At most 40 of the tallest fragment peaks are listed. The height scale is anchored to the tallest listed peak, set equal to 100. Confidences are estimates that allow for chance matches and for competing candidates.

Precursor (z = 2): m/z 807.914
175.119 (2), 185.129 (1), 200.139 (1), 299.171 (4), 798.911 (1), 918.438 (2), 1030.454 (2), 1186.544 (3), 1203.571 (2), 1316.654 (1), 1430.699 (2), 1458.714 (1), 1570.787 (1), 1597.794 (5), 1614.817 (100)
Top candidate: LANIGVENTEENRR, probable, 90%
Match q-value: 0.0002
Species: Nematostella vectensis
Precursor neutral mass: 1613.813 Da
Residues whose order the peaks leave open: L1-A2, G5-E7, N8-R13
Peaks accounted for:
175.12	y1
918.44	y7
1203.57	y10
1316.65	y11
1430.70	y12
185.13	b2
299.17	b3
1030.45	y8-NH3
1186.54	y10-NH3
798.91	prec-H2O++
1614.82	prec

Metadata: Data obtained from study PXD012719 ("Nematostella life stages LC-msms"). Species sampled: Nematostella vectensis. Proteolytic enzyme: trypsin. Mass spectrometer: Q Exactive. Fragments with a clear isotope pattern were recalculated as singly charged ions.